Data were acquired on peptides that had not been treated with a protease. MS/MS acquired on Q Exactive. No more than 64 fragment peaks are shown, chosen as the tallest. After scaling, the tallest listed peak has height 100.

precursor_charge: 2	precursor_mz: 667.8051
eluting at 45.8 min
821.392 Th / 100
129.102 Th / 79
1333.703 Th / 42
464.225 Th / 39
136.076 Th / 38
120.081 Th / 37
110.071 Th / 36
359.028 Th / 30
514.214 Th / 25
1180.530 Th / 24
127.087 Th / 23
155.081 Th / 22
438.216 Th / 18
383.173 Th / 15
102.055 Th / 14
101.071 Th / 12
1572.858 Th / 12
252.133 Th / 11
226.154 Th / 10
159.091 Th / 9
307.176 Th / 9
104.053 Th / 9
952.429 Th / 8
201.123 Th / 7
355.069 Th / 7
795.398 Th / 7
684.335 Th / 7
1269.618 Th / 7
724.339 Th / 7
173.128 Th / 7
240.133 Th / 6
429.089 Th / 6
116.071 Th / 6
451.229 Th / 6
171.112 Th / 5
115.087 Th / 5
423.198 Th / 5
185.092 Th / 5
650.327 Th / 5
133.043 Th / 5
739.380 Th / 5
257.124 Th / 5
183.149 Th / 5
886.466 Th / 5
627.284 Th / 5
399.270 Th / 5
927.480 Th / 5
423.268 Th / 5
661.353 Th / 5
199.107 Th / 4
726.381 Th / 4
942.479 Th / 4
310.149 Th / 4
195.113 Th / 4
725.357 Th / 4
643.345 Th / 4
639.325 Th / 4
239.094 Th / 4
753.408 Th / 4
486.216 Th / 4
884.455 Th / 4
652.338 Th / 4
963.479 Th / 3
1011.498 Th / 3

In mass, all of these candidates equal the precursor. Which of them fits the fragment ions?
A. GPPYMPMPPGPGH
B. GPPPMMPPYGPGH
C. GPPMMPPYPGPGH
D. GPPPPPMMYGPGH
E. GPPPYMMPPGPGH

GPPMMPPYPGPGH, listed as C. Per candidate, the matched b and y ions number 5 for A, 6 for B, 11 for C, 4 for D and 5 for E.

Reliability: 0.99
Fragment ions:
- 310.15: y3
- 464.23: y5
- 627.28: y6
- 724.34: y7
- 821.39: y8
- 952.43: y9
- 1180.53: y11
- 155.08: b2
- 252.13: b3
- 383.17: b4
- 514.21: b5
- 127.09: a2
- 486.22: a5
- 195.11: internal PP
- 104.05: imm. M
- 110.07: imm. H
- 136.08: imm. Y